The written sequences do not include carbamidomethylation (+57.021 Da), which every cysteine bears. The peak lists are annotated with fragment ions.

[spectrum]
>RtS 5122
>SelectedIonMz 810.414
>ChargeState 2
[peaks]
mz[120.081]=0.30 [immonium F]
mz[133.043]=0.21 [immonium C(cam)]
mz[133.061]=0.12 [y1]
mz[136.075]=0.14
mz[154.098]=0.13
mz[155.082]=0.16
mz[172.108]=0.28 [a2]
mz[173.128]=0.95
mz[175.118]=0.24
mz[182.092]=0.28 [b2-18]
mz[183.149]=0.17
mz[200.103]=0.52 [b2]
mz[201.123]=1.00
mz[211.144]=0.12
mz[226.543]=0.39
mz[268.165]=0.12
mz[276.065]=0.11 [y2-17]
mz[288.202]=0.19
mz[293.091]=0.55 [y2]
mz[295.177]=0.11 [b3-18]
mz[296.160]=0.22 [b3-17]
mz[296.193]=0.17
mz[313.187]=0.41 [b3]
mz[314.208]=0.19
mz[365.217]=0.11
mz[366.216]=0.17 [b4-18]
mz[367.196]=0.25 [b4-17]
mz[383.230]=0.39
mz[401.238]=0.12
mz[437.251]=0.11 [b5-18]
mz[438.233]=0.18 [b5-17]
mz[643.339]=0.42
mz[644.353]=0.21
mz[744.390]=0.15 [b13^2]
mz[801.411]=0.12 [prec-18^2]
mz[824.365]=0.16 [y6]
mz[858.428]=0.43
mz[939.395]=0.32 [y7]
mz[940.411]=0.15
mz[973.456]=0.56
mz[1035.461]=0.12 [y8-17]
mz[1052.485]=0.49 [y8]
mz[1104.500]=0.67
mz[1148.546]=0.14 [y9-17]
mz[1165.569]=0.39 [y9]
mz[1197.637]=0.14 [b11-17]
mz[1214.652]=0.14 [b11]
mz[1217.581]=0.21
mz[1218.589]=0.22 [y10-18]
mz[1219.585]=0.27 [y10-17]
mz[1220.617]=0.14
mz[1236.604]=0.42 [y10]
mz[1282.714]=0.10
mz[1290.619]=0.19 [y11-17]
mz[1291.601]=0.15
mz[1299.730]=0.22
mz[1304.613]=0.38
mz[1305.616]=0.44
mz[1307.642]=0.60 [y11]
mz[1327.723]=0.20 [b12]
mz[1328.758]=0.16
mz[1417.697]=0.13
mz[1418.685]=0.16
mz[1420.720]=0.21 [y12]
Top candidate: QAIAALIDRDFICN (50%); alternatively QALAALIDRDFICN (50%)
These differ only by I and L, which have the same mass.

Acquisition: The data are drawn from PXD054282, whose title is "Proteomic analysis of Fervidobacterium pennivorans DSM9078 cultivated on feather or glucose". Source organism: Fervidobacterium pennivorans DSM 9078. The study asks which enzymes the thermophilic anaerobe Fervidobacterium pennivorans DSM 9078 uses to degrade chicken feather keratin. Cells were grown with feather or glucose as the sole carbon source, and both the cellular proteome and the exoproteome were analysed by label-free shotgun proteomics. Proteins were extracted by bead-beating, briefly run into SDS-PAGE as a single band, alkylated and digested with trypsin. Peptides were analysed on an Orbitrap Exploris 480 in data-dependent mode and quantified by spectral counting. Conditions of this sample: strain: DSM 9078; genome: CP003260. Digest: trypsin. Tandem mass spectra were obtained on Orbitrap Exploris 480.